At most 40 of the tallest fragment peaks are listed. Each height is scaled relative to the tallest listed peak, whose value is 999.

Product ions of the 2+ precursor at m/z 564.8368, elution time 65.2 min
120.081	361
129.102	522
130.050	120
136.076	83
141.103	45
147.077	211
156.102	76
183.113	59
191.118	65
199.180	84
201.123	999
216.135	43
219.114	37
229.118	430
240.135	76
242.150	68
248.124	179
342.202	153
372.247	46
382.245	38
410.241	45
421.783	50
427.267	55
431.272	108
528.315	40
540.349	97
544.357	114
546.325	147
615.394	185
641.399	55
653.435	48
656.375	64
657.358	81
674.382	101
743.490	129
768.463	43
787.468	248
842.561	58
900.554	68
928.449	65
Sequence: DLILQKGITQ (0.99)
Modifications: none
Calculated mass: 1127.6550 Da
Error: +3.6 ppm
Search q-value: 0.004
Neutral mass: 1127.659 Da
Specificity: one end was not made by the enzyme
Residues whose order the peaks leave open: D1-L2, K6-G7
Matched peaks:
* 130.050 = y_1-NH3
* 147.077 = y_1
* 201.123 = a_2
* 229.118 = b_2
* 242.150 = int(LQ)
* 248.124 = y_2
* 342.202 = b_3
* 427.267 = int(LQKG)
* 528.315 = y_5-H2O
* 546.325 = y_5
* 656.375 = y_6-H2O
* 657.358 = y_6-NH3
* 674.382 = y_6
* 768.463 = b_7
* 787.468 = y_7
* 900.554 = y_8

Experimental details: The proteins had been digested by Asp-N. The instrument in this experiment was Orbitrap Exploris 480; ions were fragmented by HCD.